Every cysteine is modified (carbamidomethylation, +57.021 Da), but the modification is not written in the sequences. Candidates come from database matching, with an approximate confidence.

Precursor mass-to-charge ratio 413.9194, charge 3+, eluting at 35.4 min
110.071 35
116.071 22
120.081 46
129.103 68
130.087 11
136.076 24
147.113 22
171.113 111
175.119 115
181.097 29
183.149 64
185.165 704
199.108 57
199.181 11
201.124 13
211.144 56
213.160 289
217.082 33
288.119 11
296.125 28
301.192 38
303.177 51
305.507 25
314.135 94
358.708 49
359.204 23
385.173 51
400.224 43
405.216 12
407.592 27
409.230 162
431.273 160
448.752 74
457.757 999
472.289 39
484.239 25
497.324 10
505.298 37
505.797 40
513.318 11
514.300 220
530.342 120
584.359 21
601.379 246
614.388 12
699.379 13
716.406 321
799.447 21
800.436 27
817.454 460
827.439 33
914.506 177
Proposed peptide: LVLPTDAVKQR
Confidence in the match: 0.99
Elemental formula: C55H98N16O16; Mass error: +1.4 ppm; Share of listed intensity explained: 92%; Bonds covered: 9 of 10; From protein: Protocadherin alpha-C1 (PCDHAC1, Q9H158); Residues: 623-633; Taxon: Homo sapiens; Observed mass: 1238.736 Da
Peak identities: 457.757 -> y8++ | 185.165 -> a2 | 817.454 -> y7 | 716.406 -> y6 | 213.160 -> b2 | 601.379 -> y5 | 514.300 -> y9++ | 914.506 -> y8 | 409.230 -> y7++ | 431.273 -> y3 | 530.342 -> y4 | 175.119 -> y1 | 171.113 -> internal AV | 314.135 -> internal PTD | 448.752 -> y8-H2O++ | 183.149 -> internal LP-CO | 199.108 -> internal PT | 211.144 -> internal LP | 385.173 -> internal PTDA | 303.177 -> y2 | 358.708 -> y6++ | 400.224 -> y7-H2O++ | 505.797 -> y9-H2O++ M+1 | 301.192 -> y5++ | 505.298 -> y9-H2O++ | 217.082 -> internal TD | 181.097 -> internal PT-H2O | 296.125 -> internal PTD-H2O | 305.507 -> y8+++ | 484.239 -> internal PTDAV | 799.447 -> y7-H2O | 699.379 -> y6-NH3 | 513.318 -> y4-NH3 | 288.119 -> internal TDA

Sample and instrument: Sample source (organism): Homo sapiens. The protein sample was treated with trypsin for digestion. The fragments were produced by HCD.